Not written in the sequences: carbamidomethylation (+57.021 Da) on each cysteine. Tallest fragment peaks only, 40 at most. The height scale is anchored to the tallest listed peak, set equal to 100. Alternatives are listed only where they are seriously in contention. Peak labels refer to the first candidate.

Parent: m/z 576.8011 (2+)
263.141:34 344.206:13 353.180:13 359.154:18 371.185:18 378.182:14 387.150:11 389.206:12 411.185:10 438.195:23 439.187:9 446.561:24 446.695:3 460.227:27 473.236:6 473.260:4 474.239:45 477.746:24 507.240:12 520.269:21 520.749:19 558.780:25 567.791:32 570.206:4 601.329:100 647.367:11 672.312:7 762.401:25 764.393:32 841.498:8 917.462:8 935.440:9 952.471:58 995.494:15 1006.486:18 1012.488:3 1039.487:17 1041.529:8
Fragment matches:
m/z 473.236: y4
m/z 601.329: y5 +K
m/z 764.393: y6 +Y
m/z 952.471: y8 +ST
m/z 389.206: b4
m/z 1006.486: b9
m/z 359.154: y3-NH3
m/z 935.440: y8-NH3
m/z 567.791: p-H2O++
Proposed sequence: LSSTYKPNDK (almost certain, 99%)
Modifications: none
Elemental formula: C50H81N13O18
Calculated mass: 1151.5823 Da
Share of listed intensity explained: 38%
Backbone bonds with an ion: 5 of 9
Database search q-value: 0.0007
Protein: Outer membrane receptor proteins, mostly Fe transport (SAMN05444388_101457, A0A1M5GKQ4)
Protein positions: 385-394
Taxon: Flavobacterium johnsoniae
Measured neutral mass: 1151.588 Da
Residues whose order the peaks leave open: L1-S2, S3-T4, P7-D9

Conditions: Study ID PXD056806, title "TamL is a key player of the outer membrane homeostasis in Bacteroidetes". Organism(s): Flavobacterium johnsoniae. Experimental condition: medium: CYE medium. The peptides result from digestion with trypsin. The instrument in this experiment was timsTOF Pro.